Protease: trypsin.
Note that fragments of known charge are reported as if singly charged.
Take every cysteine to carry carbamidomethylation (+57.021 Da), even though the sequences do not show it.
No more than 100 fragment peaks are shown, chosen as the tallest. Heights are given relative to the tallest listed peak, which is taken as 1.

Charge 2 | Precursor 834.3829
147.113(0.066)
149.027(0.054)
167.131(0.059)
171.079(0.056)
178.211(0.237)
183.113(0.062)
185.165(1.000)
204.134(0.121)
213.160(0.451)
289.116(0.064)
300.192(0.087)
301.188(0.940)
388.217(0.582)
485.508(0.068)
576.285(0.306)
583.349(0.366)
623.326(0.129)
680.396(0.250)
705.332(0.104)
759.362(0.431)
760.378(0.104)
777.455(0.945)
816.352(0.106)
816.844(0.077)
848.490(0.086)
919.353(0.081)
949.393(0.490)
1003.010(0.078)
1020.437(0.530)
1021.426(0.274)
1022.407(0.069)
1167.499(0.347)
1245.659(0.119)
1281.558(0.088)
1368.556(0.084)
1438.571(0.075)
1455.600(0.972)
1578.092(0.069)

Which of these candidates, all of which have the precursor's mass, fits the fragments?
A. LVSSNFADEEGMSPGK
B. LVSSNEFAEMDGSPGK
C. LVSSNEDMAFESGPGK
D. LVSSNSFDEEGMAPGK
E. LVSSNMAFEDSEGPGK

The answer is A. Matched fragment ions of the b and y series: 14 for A, 10 for B, 9 for C, 9 for D and 9 for E.

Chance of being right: 0.99
Ion assignments: y1 147.113; a2 185.165; y2 204.134; b2 213.160; internal-SSN 289.116; b3 300.192; y3 301.188; y4 388.217; y6 576.285; y7 705.332; y8-H2O 816.352; y9 949.393; y10 1020.437; y11 1167.499; y12 1281.558; y13 1368.556; y14-NH3 1438.571; y14 1455.600